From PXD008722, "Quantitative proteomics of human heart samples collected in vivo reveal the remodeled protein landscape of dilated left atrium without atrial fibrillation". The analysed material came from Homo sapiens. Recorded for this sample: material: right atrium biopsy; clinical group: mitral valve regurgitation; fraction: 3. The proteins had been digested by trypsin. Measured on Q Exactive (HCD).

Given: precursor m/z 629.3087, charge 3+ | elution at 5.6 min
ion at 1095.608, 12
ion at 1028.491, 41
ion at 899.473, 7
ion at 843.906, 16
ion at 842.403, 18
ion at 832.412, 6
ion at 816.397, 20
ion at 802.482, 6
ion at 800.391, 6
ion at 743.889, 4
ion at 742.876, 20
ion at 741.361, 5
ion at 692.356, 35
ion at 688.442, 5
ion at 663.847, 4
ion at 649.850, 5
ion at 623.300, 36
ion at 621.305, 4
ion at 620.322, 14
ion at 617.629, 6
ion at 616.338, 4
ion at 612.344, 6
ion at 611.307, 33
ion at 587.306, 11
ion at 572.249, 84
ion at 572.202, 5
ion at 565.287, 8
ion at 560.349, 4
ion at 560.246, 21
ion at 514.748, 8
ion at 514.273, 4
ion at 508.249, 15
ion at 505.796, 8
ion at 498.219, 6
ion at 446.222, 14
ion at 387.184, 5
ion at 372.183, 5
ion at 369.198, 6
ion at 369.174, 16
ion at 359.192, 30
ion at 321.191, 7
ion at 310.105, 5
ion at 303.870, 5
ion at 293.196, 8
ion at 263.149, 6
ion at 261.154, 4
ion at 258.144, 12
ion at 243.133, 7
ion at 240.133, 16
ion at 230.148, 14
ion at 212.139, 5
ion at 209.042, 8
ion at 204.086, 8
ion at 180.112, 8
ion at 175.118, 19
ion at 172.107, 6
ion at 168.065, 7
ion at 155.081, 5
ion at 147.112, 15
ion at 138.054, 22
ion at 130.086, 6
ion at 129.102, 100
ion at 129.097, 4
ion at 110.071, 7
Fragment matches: [(175.118, "y1 +R"), (560.349, "y5"), (688.442, "y6 +K"), (802.482, "y7 +N"), (505.796, "y9^2+ +AH"), (620.322, "y11^2+ +ND"), (663.847, "y12^2+ +S"), (692.356, "y13^2+ +G"), (742.876, "y14^2+ +T"), (800.391, "y15^2+ +D"), (843.906, "y16^2+ +S"), (172.107, "a2"), (623.300, "precursor-H2O^3+"), (240.133, "AVS-H2O internal"), (258.144, "AVS internal"), (110.071, "imm. H")]
Putative peptide: QASDTGSNDAHNKKAVSR, probability 0.99
Monoisotopic mass: 1884.9038 Da; Share of listed intensity explained: 25%; Cleavages seen: 11 of 17; Stretches of unproven order: Q1-A2, N8-D9, A10-H11, K14-S17